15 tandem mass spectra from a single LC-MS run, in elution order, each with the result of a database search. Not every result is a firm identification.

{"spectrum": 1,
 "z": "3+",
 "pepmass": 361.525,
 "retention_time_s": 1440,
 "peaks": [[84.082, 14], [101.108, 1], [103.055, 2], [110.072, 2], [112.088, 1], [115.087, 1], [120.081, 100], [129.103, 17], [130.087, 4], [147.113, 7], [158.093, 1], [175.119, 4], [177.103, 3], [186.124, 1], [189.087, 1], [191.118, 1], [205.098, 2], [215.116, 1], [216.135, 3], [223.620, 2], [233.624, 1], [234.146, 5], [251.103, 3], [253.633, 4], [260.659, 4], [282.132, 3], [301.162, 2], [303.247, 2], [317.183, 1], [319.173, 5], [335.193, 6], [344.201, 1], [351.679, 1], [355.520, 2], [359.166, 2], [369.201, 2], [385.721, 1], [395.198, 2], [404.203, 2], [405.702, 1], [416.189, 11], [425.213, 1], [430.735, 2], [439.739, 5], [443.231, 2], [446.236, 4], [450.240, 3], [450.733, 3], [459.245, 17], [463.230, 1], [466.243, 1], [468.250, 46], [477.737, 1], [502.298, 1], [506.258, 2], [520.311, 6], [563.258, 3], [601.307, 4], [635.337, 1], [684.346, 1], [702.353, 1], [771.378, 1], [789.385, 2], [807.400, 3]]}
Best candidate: FGSRN[Deamidated]GKTSK - 0.99
Mods: deamidation on N5
Calculated mass: 1081.5516 Da
Share of listed intensity explained: 80%
Residues whose order the peaks leave open: S3-R4, G6-K7
Annotated peaks:
K-NH3 immonium 84.082
K immonium 101.108
R-NH3 immonium 112.088
F immonium 120.081
y1-H2O+ 129.103
y1-NH3+ 130.087
y1+ 147.113
a2+ 177.103
int(GK) 186.124
int(TS) 189.087
b2+ 205.098
y2-H2O+ 216.135
y2+ 234.146
y5++ 260.659
b5++ 282.132
int(GSR) 301.162
y3-H2O+ 317.183
y3+ 335.193
p-H2O+++ 355.520
int(SRN[Deamidated]) 359.166
int(GSRN[Deamidated]) 416.189
b8++ 425.213
y8-H2O++ 430.735
y8++ 439.739
y9-H2O++ 459.245
y9++ 468.250
y5-H2O+ 502.298
y5+ 520.311
b5+ 563.258
y6+ 635.337

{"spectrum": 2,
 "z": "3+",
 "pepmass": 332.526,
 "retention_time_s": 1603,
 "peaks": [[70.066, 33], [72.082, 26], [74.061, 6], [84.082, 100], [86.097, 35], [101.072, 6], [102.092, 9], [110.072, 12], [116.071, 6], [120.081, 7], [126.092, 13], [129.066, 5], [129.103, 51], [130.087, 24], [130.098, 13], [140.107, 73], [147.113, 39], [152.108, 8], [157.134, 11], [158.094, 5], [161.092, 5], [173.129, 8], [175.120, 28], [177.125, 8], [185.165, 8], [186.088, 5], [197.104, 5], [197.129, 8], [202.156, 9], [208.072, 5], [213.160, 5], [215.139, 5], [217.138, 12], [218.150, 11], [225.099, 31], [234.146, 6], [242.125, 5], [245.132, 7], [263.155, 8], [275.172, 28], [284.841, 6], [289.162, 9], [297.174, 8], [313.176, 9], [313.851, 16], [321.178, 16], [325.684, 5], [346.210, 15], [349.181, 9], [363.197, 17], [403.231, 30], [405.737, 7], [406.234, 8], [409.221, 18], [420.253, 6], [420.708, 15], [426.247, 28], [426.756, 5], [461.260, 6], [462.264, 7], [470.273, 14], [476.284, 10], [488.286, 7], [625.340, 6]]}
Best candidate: SHK[Propionyl]K[Propionyl]GAGAK - 0.90
Mods: propionylation on K3 and propionylation on K4
Calculated mass: 994.5560 Da
Share of listed intensity explained: 40%
Residues whose order the peaks leave open: S1-H2
Annotated peaks:
y1++ 74.061
K-NH3 immonium 84.082
H immonium 110.072
y1-H2O+ 129.103
y1-NH3+ 130.087
y1+ 147.113
int(GAG) 186.088
a2+ 197.104
y2+ 218.150
b2+ 225.099
y3+ 275.172
b4++ 297.174
b5++ 325.684
y4+ 346.210
y5+ 403.231
b3+ 409.221

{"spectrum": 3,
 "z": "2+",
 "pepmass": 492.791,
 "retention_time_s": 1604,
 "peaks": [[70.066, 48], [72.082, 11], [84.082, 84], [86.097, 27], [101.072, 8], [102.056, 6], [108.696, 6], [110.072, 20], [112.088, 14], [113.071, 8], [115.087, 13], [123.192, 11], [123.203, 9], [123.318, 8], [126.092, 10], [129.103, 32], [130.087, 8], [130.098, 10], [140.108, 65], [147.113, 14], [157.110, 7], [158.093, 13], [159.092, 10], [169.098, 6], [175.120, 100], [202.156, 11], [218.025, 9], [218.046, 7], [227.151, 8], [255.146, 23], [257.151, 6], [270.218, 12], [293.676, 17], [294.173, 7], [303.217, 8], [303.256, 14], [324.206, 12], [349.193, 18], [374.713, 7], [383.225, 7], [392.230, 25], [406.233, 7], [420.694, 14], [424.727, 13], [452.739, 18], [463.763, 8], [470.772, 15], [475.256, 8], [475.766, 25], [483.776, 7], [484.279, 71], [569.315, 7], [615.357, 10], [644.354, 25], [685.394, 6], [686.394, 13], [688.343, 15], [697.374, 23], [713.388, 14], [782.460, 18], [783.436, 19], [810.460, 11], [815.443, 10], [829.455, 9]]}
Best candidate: K[Propionyl]RNNQIR - 0.85
Mods: propionylation on K1
Calculated mass: 983.5625 Da
Share of listed intensity explained: 34%
Residues whose order the peaks leave open: K1-R2
Annotated peaks:
L/I immonium 86.097
Q immonium 101.072
R-NH3 immonium 112.088
y1-H2O+ 157.110
y1-NH3+ 158.093
y1+ 175.120
b2-NH3+ 324.206
b5++ 349.193
p-H2O++ 483.776
p-NH3++ 484.279
b4+ 569.315
y5+ 644.354
b5+ 697.374
a6+ 782.460
y6-NH3+ 783.436
b6+ 810.460

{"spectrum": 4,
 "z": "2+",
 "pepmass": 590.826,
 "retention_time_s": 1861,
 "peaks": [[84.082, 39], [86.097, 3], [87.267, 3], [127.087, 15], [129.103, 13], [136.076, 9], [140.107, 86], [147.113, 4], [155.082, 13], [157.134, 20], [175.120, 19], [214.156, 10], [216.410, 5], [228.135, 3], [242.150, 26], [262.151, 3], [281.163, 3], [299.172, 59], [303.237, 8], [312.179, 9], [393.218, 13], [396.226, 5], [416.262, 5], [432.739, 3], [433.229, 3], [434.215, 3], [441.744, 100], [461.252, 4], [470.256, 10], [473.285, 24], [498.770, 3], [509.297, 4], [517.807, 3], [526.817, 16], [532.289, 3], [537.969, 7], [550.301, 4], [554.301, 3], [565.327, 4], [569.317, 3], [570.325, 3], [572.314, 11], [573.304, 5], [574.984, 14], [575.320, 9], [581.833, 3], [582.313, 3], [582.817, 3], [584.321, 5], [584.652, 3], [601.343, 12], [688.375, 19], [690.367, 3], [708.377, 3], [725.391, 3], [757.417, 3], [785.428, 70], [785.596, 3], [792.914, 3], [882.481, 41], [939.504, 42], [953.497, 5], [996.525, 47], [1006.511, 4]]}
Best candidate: K[Propionyl]GGPPSQGGK[Propionyl]R - 0.85
Mods: propionylation on K1 and propionylation on K10
Calculated mass: 1179.6360 Da
Share of listed intensity explained: 65%
Residues whose order the peaks leave open: G9-K10
Annotated peaks:
int(GP-CO) 127.087
int(GP) 155.082
a1+ 157.134
y1+ 175.120
a2+ 214.156
b2+ 242.150
b3-H2O+ 281.163
b3+ 299.172
y7++ 393.218
b4+ 396.226
y3+ 416.262
y8-H2O++ 432.739
y8-NH3++ 433.229
y8++ 441.744
y9-H2O++ 461.252
y9++ 470.256
y4+ 473.285
y10++ 498.770
p-NH3++ 582.313
p-NH3++ isotope 582.817
y5-NH3+ 584.321
y5+ 601.343
y6+ 688.375
y7+ 785.428
y8+ 882.481
y9+ 939.504
y10+ 996.525

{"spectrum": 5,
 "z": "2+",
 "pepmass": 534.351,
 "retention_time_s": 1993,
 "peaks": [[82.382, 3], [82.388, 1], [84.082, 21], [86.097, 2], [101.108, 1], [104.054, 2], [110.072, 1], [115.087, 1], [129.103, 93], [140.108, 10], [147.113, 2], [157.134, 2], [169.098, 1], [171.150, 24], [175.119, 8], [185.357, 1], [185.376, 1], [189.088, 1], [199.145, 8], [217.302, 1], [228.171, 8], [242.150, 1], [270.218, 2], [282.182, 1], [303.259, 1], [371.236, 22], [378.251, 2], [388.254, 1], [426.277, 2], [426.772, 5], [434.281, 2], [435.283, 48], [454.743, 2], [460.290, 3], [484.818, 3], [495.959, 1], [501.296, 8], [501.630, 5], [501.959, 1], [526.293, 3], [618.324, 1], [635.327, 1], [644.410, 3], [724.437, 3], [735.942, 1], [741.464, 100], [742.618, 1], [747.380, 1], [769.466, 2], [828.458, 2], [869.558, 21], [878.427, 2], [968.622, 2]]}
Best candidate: VVKPK[Propionyl]TK[Propionyl]R - 0.90
Mods: propionylation on K5 and propionylation on K7
Calculated mass: 1066.6863 Da
Share of listed intensity explained: 63%
Residues whose order the peaks leave open: T6-K7
Annotated peaks:
K-NH3 immonium 84.082
K immonium 101.108
a2+ 171.150
y1+ 175.119
b2+ 199.145
int(VK) 228.171
int(PK[Propionyl]) 282.182
y5++ 371.236
y6-H2O++ 426.277
y6-NH3++ 426.772
y6++ 435.283
y3+ 460.290
y7++ 484.818
y4+ 644.410
y5-NH3+ 724.437
y5+ 741.464
y6+ 869.558
y7+ 968.622

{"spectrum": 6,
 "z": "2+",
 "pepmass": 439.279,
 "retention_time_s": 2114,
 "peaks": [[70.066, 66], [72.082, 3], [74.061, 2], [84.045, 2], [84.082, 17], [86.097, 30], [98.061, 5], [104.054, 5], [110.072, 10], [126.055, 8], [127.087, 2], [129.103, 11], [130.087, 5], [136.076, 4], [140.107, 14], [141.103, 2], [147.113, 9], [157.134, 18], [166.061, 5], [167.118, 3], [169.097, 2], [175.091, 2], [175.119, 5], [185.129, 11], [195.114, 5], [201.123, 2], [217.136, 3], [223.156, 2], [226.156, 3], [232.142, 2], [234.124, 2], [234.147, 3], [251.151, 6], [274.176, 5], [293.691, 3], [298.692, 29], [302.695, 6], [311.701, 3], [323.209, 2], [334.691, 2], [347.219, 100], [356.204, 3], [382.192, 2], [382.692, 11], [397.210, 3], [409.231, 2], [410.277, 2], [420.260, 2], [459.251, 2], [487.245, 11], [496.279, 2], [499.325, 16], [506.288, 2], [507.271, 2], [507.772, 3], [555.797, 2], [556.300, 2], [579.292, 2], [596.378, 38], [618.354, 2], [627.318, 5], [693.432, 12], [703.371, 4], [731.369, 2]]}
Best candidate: LAPPPKK[Propionyl]A - 0.85; or LAPPPK[Propionyl]KA - 0.05
Mods: propionylation on K7
Calculated mass: 876.5433 Da
Share of listed intensity explained: 67%
Residues whose order the peaks leave open: L1-A2, P5-K6, K7-A8
Annotated peaks for the leading candidate:
P immonium 70.066
K-NH3 immonium 84.082
L/I immonium 86.097
int(AP-CO) 141.103
a2+ 157.134
b2-H2O+ 167.118
int(AP) 169.097
b2+ 185.129
int(PP) 195.114
int(PK) 226.156
y2+ 274.176
b6-H2O++ 293.691
y5++ 298.692
b6++ 302.695
int(PPK) 323.209
y6++ 347.219
int(PKK[Propionyl]) 410.277
int(PPPK) 420.260
y4+ 499.325
y5+ 596.378
y6+ 693.432

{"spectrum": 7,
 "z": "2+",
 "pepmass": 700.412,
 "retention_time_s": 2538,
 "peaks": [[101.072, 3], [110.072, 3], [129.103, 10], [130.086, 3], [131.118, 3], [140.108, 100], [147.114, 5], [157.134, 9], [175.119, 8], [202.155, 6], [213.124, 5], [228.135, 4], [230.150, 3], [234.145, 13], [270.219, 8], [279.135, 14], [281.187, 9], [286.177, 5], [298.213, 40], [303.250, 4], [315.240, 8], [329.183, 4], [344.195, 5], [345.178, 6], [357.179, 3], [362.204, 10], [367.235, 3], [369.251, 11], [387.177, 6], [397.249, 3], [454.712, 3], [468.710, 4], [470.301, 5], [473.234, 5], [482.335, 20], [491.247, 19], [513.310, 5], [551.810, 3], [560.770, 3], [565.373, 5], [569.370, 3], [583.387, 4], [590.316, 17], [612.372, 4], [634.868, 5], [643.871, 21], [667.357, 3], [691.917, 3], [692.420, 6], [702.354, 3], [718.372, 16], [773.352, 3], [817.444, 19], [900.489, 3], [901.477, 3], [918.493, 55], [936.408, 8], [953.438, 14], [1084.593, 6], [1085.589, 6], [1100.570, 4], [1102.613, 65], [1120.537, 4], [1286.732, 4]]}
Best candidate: IK[Propionyl]K[Propionyl]TVQVEQSK - 0.90
Mods: propionylation on K2 and propionylation on K3
Calculated mass: 1398.8082 Da
Share of listed intensity explained: 64%
Residues whose order the peaks leave open: none
Annotated peaks:
Q immonium 101.072
y1-H2O+ 129.103
y1-NH3+ 130.086
y1+ 147.114
int(VQ) 228.135
y2+ 234.145
a2+ 270.219
b2-NH3+ 281.187
int(K[Propionyl]T) 286.177
b2+ 298.213
int(TVQ) 329.183
y3-H2O+ 344.195
y3-NH3+ 345.178
int(QVE) 357.179
y3+ 362.204
int(K[Propionyl]K[Propionyl]) 369.251
b6-NH3++ 397.249
int(K[Propionyl]K[Propionyl]T) 470.301
y4-H2O+ 473.234
b3+ 482.335
y4+ 491.247
y9++ 551.810
b4-H2O+ 565.373
int(K[Propionyl]K[Propionyl]TV) 569.370
b4+ 583.387
y5+ 590.316
y10-H2O++ 634.868
y10++ 643.871
y6+ 718.372
y7+ 817.444
y8-H2O+ 900.489
y8+ 918.493
y9-H2O+ 1084.593
y9-NH3+ 1085.589
y9+ 1102.613
y10+ 1286.732

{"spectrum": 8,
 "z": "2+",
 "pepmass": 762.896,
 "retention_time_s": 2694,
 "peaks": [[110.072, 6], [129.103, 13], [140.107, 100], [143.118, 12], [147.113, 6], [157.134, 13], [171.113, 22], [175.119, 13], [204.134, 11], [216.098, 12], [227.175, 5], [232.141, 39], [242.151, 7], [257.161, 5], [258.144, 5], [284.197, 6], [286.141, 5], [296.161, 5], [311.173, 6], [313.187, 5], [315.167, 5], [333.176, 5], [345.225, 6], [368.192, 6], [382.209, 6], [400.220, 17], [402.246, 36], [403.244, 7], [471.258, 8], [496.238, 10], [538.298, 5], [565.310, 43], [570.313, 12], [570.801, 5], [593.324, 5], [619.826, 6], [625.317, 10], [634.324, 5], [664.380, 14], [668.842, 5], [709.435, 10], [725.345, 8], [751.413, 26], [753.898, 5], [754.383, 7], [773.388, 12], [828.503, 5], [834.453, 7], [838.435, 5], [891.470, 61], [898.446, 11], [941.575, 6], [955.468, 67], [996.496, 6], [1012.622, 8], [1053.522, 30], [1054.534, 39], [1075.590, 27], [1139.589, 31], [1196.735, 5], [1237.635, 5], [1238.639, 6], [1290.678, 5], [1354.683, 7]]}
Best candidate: VASQK[Propionyl]GM[Oxidation]SVYGLGR - 0.90
Mods: propionylation on K5 and oxidation on M7
Calculated mass: 1523.7766 Da
Share of listed intensity explained: 58%
Residues whose order the peaks leave open: V1-A2
Annotated peaks:
a2+ 143.118
b2+ 171.113
y1+ 175.119
int(SQ) 216.098
y2+ 232.141
int(K[Propionyl]G) 242.151
b3+ 258.144
int(QK[Propionyl]) 313.187
y3+ 345.225
b4-H2O+ 368.192
int(SQK[Propionyl]-H2O) 382.209
int(SQK[Propionyl]) 400.220
y4+ 402.246
int(ASQK[Propionyl]) 471.258
y5+ 565.310
y11-H2O++ 625.317
y11++ 634.324
y6+ 664.380
y12-H2O++ 668.842
y7+ 751.413
p-H2O++ 753.898
p-NH3++ 754.383
y8-CH4SO+ 834.453
y9-CH4SO+ 891.470
y8+ 898.446
y9+ 955.468
y10-CH4SO+ 1075.590
y10+ 1139.589
y12-CH4SO+ 1290.678
y12+ 1354.683

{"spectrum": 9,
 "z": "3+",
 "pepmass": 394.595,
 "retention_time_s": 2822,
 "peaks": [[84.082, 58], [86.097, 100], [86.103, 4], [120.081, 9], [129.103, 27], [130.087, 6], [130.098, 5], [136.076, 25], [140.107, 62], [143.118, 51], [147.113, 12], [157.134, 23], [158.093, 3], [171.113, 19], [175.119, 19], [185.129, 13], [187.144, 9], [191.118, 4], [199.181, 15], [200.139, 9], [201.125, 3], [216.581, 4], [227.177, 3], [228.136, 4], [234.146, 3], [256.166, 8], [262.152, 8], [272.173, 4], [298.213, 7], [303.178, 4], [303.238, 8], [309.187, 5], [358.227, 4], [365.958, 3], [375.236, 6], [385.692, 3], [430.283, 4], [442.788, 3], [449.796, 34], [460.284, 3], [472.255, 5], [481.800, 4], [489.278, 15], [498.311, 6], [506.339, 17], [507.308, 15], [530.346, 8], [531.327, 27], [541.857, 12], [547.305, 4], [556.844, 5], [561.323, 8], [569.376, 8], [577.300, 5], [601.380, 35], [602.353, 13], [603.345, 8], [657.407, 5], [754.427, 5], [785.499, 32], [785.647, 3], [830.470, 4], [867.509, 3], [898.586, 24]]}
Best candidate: VAILK[Propionyl]ANLRK - 0.90
Mods: propionylation on K5
Calculated mass: 1180.7656 Da
Share of listed intensity explained: 60%
Residues whose order the peaks leave open: N7-R9
Annotated peaks:
K-NH3 immonium 84.082
L/I immonium 86.097
y1-H2O+ 129.103
y1-NH3+ 130.087
a2+ 143.118
y1+ 147.113
int(AI-CO) 157.134
b2+ 171.113
int(AI) 185.129
int(IL-CO) 199.181
y3-NH3++ 200.139
int(IL) 227.177
int(NL) 228.136
int(K[Propionyl]A) 256.166
int(LK[Propionyl]) 298.213
b7-NH3++ 375.236
y7++ 449.796
y8++ 506.339
y4+ 530.346
y9++ 541.857
y5+ 601.380
y6+ 785.499
y7+ 898.586

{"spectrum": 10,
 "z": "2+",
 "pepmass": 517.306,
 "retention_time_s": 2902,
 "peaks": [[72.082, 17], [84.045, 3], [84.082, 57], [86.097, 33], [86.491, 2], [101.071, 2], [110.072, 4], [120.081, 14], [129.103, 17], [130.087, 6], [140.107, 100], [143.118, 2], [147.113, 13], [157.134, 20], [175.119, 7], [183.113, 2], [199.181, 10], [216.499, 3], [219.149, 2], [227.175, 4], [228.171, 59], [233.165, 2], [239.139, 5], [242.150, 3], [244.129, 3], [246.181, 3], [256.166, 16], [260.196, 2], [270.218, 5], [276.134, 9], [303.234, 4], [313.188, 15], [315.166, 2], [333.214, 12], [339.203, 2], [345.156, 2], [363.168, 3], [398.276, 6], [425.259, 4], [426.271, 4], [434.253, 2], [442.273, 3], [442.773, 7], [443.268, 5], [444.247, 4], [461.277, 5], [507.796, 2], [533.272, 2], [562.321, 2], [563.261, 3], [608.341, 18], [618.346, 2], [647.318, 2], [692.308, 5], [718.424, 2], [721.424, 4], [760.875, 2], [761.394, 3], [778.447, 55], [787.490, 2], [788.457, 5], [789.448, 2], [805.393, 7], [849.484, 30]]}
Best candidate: K[Propionyl]AGIFQSVK - 0.90
Mods: propionylation on K1
Calculated mass: 1032.5968 Da
Share of listed intensity explained: 66%
Residues whose order the peaks leave open: none
Annotated peaks:
V immonium 72.082
Q-NH3 immonium 84.045
K-NH3 immonium 84.082
L/I immonium 86.097
Q immonium 101.071
F immonium 120.081
y1-H2O+ 129.103
y1-NH3+ 130.087
y1+ 147.113
a1+ 157.134
a2+ 228.171
b2-NH3+ 239.139
int(AGI) 242.150
y2+ 246.181
b2+ 256.166
int(FQ) 276.134
b3+ 313.188
int(QSV) 315.166
y3+ 333.214
int(FQS-H2O) 345.156
int(FQS) 363.168
a4+ 398.276
b4+ 426.271
y4+ 461.277
y5+ 608.341
y6+ 721.424
y7+ 778.447
y8+ 849.484

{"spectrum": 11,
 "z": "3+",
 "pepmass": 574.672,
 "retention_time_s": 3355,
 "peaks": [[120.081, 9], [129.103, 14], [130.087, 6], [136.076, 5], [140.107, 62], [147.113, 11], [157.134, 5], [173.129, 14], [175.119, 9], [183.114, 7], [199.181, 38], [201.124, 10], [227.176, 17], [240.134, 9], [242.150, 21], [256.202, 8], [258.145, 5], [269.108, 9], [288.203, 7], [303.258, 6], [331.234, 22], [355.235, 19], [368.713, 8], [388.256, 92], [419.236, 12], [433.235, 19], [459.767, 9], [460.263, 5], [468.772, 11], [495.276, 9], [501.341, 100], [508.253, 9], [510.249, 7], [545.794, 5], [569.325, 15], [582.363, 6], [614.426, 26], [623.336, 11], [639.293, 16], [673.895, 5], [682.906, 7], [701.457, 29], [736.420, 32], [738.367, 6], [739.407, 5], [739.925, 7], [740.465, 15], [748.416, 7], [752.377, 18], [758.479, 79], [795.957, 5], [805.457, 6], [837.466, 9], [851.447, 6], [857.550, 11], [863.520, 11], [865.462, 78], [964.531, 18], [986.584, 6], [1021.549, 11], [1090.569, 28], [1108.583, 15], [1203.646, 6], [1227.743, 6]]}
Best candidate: LLMHGK[Propionyl]EVGSIIGK[Propionyl]K - 0.90
Mods: propionylation on K6 and propionylation on K14
Calculated mass: 1720.9910 Da
Share of listed intensity explained: 76%
Residues whose order the peaks leave open: G5-K6
Annotated peaks:
y1-H2O+ 129.103
y1-NH3+ 130.087
y1+ 147.113
int(SI-CO) 173.129
int(SI-H2O) 183.114
a2+ 199.181
int(SI) 201.124
b2+ 227.176
int(GSI-H2O) 240.134
int(GK[Propionyl]) 242.150
int(GSI) 258.145
int(MH) 269.108
y2+ 331.234
int(IGK[Propionyl]) 355.235
b6++ 368.713
y3+ 388.256
b7++ 433.235
b4+ 495.276
y4+ 501.341
int(HGK[Propionyl]E) 508.253
int(MHGK[Propionyl]) 510.249
b10-H2O++ 545.794
y5+ 614.426
y12-H2O++ 673.895
y12++ 682.906
y6+ 701.457
b6+ 736.420
y7-H2O+ 740.465
y13++ 748.416
y7+ 758.479
y14-H2O++ 795.957
a7+ 837.466
y8+ 857.550
b7+ 865.462
b8+ 964.531
y9+ 986.584
b9+ 1021.549
b10-H2O+ 1090.569
b10+ 1108.583
y11+ 1227.743

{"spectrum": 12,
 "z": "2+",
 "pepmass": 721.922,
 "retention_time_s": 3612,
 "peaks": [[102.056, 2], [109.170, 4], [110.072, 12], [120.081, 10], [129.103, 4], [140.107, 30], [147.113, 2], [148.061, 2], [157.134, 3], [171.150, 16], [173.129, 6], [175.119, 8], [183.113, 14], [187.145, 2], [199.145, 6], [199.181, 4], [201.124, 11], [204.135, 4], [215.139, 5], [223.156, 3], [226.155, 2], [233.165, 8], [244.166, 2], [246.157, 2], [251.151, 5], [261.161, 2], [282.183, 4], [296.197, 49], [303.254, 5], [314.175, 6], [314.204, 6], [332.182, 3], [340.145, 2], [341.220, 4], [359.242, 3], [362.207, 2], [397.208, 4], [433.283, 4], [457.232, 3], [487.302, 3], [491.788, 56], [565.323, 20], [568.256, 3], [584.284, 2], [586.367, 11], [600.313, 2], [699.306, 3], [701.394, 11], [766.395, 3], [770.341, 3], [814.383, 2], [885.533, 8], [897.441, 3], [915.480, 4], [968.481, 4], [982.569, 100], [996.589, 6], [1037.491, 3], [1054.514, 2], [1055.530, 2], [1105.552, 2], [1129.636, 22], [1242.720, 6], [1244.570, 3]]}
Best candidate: VTLFPK[Propionyl]DVQLAR - 0.90
Mods: propionylation on K6
Calculated mass: 1441.8293 Da
Share of listed intensity explained: 67%
Residues whose order the peaks leave open: V1-T2, P5-K6
Annotated peaks:
F immonium 120.081
a2+ 173.129
y1+ 175.119
b2-H2O+ 183.113
int(TL-CO) 187.145
b2+ 201.124
int(TL) 215.139
int(LF-CO) 233.165
y2+ 246.157
int(LF) 261.161
int(PK[Propionyl]) 282.183
b3-H2O+ 296.197
b3+ 314.204
int(VQL) 341.220
y3+ 359.242
int(TLF) 362.207
int(PK[Propionyl]D) 397.208
y4+ 487.302
y8++ 491.788
y9++ 565.323
y5+ 586.367
y6+ 701.394
y8+ 982.569
y9+ 1129.636
y10+ 1242.720

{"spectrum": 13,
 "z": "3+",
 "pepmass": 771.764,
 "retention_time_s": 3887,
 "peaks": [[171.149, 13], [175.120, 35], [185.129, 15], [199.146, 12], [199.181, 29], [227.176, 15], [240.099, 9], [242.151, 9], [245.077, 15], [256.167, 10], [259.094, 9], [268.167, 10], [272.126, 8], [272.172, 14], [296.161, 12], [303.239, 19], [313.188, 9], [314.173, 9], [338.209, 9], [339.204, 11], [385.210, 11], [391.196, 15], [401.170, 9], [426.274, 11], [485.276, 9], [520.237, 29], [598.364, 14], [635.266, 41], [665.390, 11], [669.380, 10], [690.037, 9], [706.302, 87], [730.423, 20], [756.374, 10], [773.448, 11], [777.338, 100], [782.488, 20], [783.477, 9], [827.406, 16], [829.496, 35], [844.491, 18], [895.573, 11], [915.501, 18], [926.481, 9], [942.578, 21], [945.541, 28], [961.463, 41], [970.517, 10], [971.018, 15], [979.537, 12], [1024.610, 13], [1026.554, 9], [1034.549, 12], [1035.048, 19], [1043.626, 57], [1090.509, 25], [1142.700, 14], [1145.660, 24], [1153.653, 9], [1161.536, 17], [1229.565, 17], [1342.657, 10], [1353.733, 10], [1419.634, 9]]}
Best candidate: LLQQEEEIK[Propionyl]SLTAEIDRLK selected as M+1 - 0.40
Annotated peaks:
a2+ 199.181
b2+ 227.176
b3-NH3+ 338.209
y11++ 665.390
y6+ 773.448
y7+ 844.491
y15++ 915.501
y8+ 945.541
y16-H2O++ 970.517
y16-NH3++ 971.018
y16++ 979.537
y17-H2O++ 1034.549
y17-NH3++ 1035.048
y10+ 1145.660

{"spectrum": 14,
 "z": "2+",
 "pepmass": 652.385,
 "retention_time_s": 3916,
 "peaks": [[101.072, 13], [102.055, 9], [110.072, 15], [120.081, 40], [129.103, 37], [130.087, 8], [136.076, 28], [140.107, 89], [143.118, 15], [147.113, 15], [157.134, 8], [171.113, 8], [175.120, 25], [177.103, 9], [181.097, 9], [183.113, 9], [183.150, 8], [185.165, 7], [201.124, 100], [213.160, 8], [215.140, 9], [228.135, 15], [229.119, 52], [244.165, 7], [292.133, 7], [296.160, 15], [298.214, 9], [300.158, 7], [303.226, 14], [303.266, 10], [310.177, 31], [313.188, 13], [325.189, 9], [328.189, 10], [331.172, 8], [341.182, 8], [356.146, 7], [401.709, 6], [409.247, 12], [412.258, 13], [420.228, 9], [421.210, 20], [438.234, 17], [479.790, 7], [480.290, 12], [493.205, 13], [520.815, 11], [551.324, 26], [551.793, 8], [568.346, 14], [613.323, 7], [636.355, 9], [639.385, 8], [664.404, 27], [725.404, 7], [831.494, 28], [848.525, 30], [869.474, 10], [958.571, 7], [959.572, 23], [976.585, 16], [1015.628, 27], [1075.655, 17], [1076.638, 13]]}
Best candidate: DIVQK[Propionyl]LLQYK - 0.90
Mods: propionylation on K5
Calculated mass: 1302.7547 Da
Share of listed intensity explained: 50%
Residues whose order the peaks leave open: D1-I2
Annotated peaks:
Q immonium 101.072
y1-H2O+ 129.103
y1-NH3+ 130.087
Y immonium 136.076
y1+ 147.113
int(IV-CO) 185.165
a2+ 201.124
int(IV) 213.160
int(VQ) 228.135
b2+ 229.119
int(K[Propionyl]L) 298.214
y2+ 310.177
int(QK[Propionyl]) 313.188
b3+ 328.189
int(VQK[Propionyl]) 412.258
y3-H2O+ 420.228
y3-NH3+ 421.210
y3+ 438.234
y4+ 551.324
y5+ 664.404
y6-NH3+ 831.494
y6+ 848.525
y7+ 976.585
y8+ 1075.655

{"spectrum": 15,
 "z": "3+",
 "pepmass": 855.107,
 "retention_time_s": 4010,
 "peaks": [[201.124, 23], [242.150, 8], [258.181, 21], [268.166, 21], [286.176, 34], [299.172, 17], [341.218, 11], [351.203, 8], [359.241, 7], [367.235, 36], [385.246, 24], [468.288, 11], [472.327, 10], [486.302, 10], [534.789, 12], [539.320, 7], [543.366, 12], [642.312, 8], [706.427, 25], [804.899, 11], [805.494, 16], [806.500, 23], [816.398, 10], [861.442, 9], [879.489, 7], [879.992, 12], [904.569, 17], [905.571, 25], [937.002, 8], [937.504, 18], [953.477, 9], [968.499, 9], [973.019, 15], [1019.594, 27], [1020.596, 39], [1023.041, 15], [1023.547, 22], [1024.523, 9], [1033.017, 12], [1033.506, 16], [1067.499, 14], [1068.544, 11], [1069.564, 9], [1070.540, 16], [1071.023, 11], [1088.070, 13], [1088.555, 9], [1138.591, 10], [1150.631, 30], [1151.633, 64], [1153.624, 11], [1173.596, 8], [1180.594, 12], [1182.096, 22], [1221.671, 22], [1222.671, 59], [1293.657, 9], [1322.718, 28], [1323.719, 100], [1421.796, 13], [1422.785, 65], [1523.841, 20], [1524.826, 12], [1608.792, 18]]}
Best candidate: TVGGK[Propionyl]EDVIWELLNHAQEHFGK - 0.90
Mods: propionylation on K5
Calculated mass: 2562.2867 Da
Share of listed intensity explained: 16%
Residues whose order the peaks leave open: T1-V2, G3-K5, D7-V8, W10-E11, A16-H19, F20-K22
Annotated peaks:
b2+ 201.124
y3+ 351.203
y13++ 804.899
y7+ 816.398
y14++ 861.442
b9-H2O+ 937.504
y8+ 953.477
y16++ 968.499
y17++ 1033.017
y9+ 1067.499
y20-NH3++ 1173.596
y10+ 1180.594
y20++ 1182.096
y11+ 1293.657
y13+ 1608.792

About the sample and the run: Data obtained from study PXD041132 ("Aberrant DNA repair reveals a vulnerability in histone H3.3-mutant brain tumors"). Sample origin: Homo sapiens. Conditions of this sample: strain: U2OS; material: cells (histone gel bands from total extract). Proteolysis: trypsin. Tandem mass spectra were obtained on Q Exactive HF by means of HCD fragmentation.